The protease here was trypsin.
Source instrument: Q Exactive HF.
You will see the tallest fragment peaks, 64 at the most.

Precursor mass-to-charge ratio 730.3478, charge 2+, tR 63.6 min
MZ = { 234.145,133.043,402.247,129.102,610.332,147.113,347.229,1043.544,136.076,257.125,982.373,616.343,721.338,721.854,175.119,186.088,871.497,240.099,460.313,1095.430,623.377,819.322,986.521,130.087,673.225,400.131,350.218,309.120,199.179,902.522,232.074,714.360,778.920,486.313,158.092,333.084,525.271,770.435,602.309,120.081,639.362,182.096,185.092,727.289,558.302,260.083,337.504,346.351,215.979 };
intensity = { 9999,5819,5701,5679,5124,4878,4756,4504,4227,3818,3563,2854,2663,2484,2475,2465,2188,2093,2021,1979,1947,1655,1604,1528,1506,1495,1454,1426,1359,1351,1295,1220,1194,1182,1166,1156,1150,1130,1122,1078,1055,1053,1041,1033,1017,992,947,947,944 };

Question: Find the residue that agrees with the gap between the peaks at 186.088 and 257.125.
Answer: Observed difference: 71.037. Matching residue: alanine (A). Residue mass: 71.037.

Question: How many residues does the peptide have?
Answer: 13 amino acid residues.

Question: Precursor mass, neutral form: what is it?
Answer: Taking the proton mass 1.00728 off the m/z and then multiplying by 2 gives 1458.681 Da.

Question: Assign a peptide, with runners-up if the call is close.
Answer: QGAC(cam)GDTFYIISK
Certainty: 0.99

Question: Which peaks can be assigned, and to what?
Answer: 120.081 [imm. F] | 129.102 [y1-H2O] | 130.087 [y1-NH3] | 133.043 [imm. C(cam)] | 136.076 [imm. Y] | 147.113 [y1] | 158.092 [a2] | 186.088 [b2] | 232.074 [int(AC(cam))] | 234.145 [y2] | 240.099 [b3-NH3] | 257.125 [b3] | 333.084 [int(C(cam)GD)] | 347.229 [y3] | 400.131 [b4-NH3] | 460.313 [y4] | 525.271 [int(TFYI)] | 623.377 [y5] | 673.225 [b7-NH3] | 721.338 [parent-H2O^2] | 871.497 [y7] | 982.373 [b9-H2O] | 986.521 [y8] | 1043.544 [y9]

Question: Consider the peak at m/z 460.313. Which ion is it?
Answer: m/z 460.313 is labelled y4, which refers to the last 4 residues (IISK), charge 1+.

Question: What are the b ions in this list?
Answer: b2 and b3.

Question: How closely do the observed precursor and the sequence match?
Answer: The computed m/z is 730.3479; the error is therefore -0.2 ppm.

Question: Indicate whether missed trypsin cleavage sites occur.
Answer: No missed sites.